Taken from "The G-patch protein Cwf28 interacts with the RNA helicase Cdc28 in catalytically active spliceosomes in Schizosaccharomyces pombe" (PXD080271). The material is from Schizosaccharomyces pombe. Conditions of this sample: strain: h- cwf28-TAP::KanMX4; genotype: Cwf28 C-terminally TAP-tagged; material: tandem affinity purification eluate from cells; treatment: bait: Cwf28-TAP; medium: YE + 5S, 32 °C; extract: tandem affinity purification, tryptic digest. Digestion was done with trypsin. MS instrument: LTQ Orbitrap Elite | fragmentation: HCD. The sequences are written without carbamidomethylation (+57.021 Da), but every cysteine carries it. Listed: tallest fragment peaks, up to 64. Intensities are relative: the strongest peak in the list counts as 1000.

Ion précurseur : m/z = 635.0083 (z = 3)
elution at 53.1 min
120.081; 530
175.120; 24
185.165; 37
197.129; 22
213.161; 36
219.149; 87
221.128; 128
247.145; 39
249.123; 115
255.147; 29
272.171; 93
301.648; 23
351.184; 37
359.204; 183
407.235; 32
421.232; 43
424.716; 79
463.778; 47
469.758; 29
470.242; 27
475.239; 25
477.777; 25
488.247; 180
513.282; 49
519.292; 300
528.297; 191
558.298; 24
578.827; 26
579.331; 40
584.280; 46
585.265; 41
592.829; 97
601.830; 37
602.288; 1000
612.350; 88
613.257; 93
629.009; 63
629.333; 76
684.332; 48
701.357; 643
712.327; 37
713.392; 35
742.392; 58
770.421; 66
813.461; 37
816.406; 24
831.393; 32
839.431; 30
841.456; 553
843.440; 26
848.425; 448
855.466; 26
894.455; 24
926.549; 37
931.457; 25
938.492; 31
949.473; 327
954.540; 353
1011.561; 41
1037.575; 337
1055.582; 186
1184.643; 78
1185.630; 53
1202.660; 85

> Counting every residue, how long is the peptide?
A total of 17 residues.

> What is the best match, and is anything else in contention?
VLYHVTGAITFVNESPR
ID confidence: 99%
Not ruled out: none

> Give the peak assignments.
120.081 (immonium F), 175.120 (y1), 185.165 (a2), 213.161 (b2), 219.149 (int(FV-CO)), 221.128 (int(TF-CO)), 247.145 (int(FV)), 249.123 (int(TF)), 255.147 (y2-NH3), 272.171 (y2), 301.648 (y5^2), 351.184 (y6^2), 359.204 (y3), 421.232 (b8^2), 424.716 (y7^2), 475.239 (y8^2), 477.777 (b9^2), 488.247 (y4), 513.282 (b4), 519.292 (b10-H2O^2), 528.297 (b10^2), 558.298 (y10-H2O^2), 584.280 (y5-H2O), 585.265 (y5-NH3), 592.829 (b11-H2O^2), 601.830 (b11^2), 602.288 (y5), 612.350 (b5), 629.009 (precursor-H2O^3), 629.333 (precursor-NH3^3), 684.332 (y6-NH3), 701.357 (y6), 713.392 (b6), 770.421 (b7), 813.461 (a8), 831.393 (y7-NH3), 841.456 (b8), 848.425 (y7), 926.549 (a9), 931.457 (y8-H2O), 949.473 (y8), 954.540 (b9), 1037.575 (b10-H2O), 1055.582 (b10), 1184.643 (b11-H2O), 1202.660 (b11)